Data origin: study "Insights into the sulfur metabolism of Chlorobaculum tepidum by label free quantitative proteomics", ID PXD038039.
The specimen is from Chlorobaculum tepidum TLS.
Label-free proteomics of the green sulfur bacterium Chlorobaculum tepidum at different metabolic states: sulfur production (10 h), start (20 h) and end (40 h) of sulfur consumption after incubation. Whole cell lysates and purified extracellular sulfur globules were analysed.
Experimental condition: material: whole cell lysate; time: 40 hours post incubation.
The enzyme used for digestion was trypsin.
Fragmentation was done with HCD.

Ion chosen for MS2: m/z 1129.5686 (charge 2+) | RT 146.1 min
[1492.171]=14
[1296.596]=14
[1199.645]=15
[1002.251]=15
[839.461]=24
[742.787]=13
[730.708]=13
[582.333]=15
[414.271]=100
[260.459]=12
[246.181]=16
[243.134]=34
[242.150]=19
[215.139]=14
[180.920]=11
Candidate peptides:
#1 ELLQSIFDNNGTSPDNVPAVK (prob. 60%)
Observed mass: 2257.123 Da
Labelled peaks: y2 = 246.181 | y4 = 414.271 | y8 = 839.461 | b2 = 243.134 | a2 = 215.139 | internal LQ = 242.150